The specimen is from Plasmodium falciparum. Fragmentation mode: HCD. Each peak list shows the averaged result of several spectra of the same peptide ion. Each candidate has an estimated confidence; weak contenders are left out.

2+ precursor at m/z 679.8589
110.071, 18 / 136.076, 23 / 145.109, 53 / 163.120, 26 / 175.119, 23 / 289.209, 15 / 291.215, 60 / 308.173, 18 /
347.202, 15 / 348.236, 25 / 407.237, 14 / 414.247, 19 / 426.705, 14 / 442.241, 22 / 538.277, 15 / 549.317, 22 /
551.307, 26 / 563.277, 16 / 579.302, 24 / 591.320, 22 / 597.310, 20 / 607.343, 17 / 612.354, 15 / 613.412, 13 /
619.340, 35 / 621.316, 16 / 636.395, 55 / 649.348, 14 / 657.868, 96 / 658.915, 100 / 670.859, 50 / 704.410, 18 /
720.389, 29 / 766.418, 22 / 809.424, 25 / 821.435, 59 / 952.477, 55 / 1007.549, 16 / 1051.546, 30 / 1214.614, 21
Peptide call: (+144.10)-YVMTTTTLER
Chance of being right: 99%
Modified residues: an iTRAQ 4-plex tag on the N-terminus
Theoretical neutral mass: 1357.7033 Da
Bond coverage: 6 of 9
Residues whose order the peaks leave open: T6-E9
Annotation:
110.071, 18 n/a / 136.076, 23 immonium Y / 145.109, 53 tag ion / 163.120, 26 n/a / 175.119, 23 y1 / 289.209, 15 n/a / 291.215, 60 n/a / 308.173, 18 b1 /
347.202, 15 n/a / 348.236, 25 n/a / 407.237, 14 b2 / 414.247, 19 n/a / 426.705, 14 n/a / 442.241, 22 n/a / 538.277, 15 b3 / 549.317, 22 n/a /
551.307, 26 n/a / 563.277, 16 n/a / 579.302, 24 n/a / 591.320, 22 n/a / 597.310, 20 n/a / 607.343, 17 n/a / 612.354, 15 n/a / 613.412, 13 n/a /
619.340, 35 y5 / 621.316, 16 b4-H2O / 636.395, 55 n/a / 649.348, 14 n/a / 657.868, 96 n/a / 658.915, 100 n/a / 670.859, 50 parent-H2O^2 / 704.410, 18 n/a /
720.389, 29 y6 / 766.418, 22 n/a / 809.424, 25 n/a / 821.435, 59 y7 / 952.477, 55 y8 / 1007.549, 16 n/a / 1051.546, 30 y9 / 1214.614, 21 n/a